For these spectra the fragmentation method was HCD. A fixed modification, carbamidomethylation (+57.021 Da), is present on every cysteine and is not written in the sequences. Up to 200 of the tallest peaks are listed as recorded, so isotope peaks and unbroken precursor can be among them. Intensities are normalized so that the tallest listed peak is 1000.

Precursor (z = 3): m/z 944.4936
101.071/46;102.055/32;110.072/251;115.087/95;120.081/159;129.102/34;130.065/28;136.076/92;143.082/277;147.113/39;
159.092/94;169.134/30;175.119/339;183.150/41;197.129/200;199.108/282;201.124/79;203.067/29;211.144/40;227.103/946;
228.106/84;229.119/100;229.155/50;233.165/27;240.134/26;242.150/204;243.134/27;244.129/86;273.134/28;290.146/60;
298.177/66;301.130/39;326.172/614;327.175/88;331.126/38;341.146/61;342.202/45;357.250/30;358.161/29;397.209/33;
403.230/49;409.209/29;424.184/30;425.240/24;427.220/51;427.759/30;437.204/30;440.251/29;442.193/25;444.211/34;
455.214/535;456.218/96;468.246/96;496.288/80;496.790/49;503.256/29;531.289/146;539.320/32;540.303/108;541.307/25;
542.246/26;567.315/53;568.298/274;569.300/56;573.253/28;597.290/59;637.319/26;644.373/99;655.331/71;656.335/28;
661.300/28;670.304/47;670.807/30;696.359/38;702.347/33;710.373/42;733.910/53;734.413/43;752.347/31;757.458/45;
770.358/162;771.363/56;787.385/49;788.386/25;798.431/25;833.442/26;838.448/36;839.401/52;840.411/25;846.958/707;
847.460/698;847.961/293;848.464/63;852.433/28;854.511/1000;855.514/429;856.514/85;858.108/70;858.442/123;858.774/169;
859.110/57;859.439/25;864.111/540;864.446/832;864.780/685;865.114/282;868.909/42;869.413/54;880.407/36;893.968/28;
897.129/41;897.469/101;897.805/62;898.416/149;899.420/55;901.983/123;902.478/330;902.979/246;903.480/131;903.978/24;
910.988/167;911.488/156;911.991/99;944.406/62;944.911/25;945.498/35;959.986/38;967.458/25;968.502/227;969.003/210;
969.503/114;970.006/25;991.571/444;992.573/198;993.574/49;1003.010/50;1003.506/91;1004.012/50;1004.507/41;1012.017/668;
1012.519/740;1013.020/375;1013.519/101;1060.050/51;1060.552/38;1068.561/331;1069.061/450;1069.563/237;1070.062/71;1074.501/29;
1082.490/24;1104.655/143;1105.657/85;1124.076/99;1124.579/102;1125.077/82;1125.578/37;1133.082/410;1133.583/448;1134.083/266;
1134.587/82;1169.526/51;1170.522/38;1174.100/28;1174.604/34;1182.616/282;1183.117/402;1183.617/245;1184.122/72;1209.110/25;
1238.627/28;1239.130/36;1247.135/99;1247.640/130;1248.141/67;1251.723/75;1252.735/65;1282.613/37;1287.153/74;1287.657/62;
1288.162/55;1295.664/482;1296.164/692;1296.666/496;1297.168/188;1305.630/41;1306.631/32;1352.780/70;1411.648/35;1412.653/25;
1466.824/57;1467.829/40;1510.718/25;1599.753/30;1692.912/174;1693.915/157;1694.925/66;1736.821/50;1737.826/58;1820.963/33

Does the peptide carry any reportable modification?
No, there is none to report.

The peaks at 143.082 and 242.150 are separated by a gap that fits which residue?
Measured gap 99.068 versus residue mass 99.068: a match to valine (V).

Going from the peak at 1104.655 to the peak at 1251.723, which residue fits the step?
That is a gap of 147.068, so it matches phenylalanine (F) (residue mass 147.068).

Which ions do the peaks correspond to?
175.12 y1, 290.15 y2, 403.23 y3, 531.29 y4, 644.37 y5, 757.46 y6, 854.51 y7, 427.76 y7++, 991.57 y8, 496.29 y8++, 1104.66 y9, 1251.72 y10, 1352.78 y11, 1466.82 y12, 733.91 y12++, 798.43 y13++, 1692.91 y14, 846.96 y14++, 1820.96 y15, 910.99 y15++, 968.50 y16++, 1012.02 y17++, 1068.56 y18++, 1133.08 y19++, 1182.62 y20++, 1247.14 y21++, 1295.66 y22++, 864.11 y22+++, 897.13 y23+++, 143.08 b2, 242.15 b3, 468.25 b5, 567.32 b6, 696.36 b7, 838.45 y14-NH3++, 901.98 y15-H2O++, 902.48 y15-NH3++, 959.99 y16-NH3++, 1003.01 y17-H2O++, 1003.51 y17-NH3++, 1060.05 y18-NH3++, 1124.08 y19-H2O++, 1174.10 y20-NH3++, 1238.63 y21-NH3++, 1287.15 y22-NH3++, 115.09 a2, 440.25 a5, 539.32 a6, 169.13 int(VP-CO), 183.15 int(PI-CO), 197.13 int(VP), 199.11 int(PE-CO), 201.12 int(LS), 203.07 int(SD), 211.14 int(PI), 227.10 int(PE), 229.12 int(EV), 243.13 int(EL), 326.17 int(VPE), 331.13 int(SDQ), 341.15 int(DQP), 342.20 int(VEL), 358.16 int(EVE), 397.21 int(AVPE), 425.24 int(VPEV), 442.19 int(PENT), 444.21 int(LSDQ), 455.21 int(PEVE), 568.30 int(PEVEL), 655.33 int(PEVELS), 702.35 int(PENTFL), 101.07 imm Q, 102.06 imm E, 110.07 imm H, 120.08 imm F, 228.11 int(PE) iso1, 327.18 int(VPE) iso1, 456.22 int(PEVE) iso1, 496.79 y8++ iso1, 569.30 int(PEVEL) iso1, 656.34 int(PEVELS) iso1, 734.41 y12++ iso1, 847.46 y14++ iso1, 847.96 y14++ iso2, 848.46 y14++ iso3, 855.51 y7 iso1, 856.51 y7 iso2, 864.45 y22+++ iso1, 864.78 y22+++ iso2, 865.11 y22+++ iso3, 897.47 y23+++ iso1, 897.81 y23+++ iso2, 902.98 y15-NH3++ iso1, 903.48 y15-NH3++ iso2, 903.98 y15-NH3++ iso3, 911.49 y15++ iso1, 911.99 y15++ iso2, 969.00 y16++ iso1, 969.50 y16++ iso2, 970.01 y16++ iso3, 992.57 y8 iso1, 993.57 y8 iso2, 1004.01 y17-NH3++ iso1, 1004.51 y17-NH3++ iso2, 1012.52 y17++ iso1, 1013.02 y17++ iso2, 1013.52 y17++ iso3, 1060.55 y18-NH3++ iso1, 1069.06 y18++ iso1, 1069.56 y18++ iso2, 1070.06 y18++ iso3, 1105.66 y9 iso1, 1124.58 y19-H2O++ iso1, 1125.08 y19-H2O++ iso2, 1125.58 y19-H2O++ iso3, 1133.58 y19++ iso1, 1134.08 y19++ iso2, 1134.59 y19++ iso3, 1174.60 y20-NH3++ iso1, 1183.12 y20++ iso1, 1183.62 y20++ iso2, 1184.12 y20++ iso3, 1239.13 y21-NH3++ iso1, 1247.64 y21++ iso1, 1248.14 y21++ iso2, 1252.74 y10 iso1, 1287.66 y22-NH3++ iso1, 1288.16 y22-NH3++ iso2, 1296.16 y22++ iso1, 1296.67 y22++ iso2, 1297.17 y22++ iso3, 1467.83 y12 iso1, 1693.92 y14 iso1, 1694.93 y14 iso2

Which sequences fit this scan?
  AAVPEVELSDQPENTFLHPIIQIDR	99%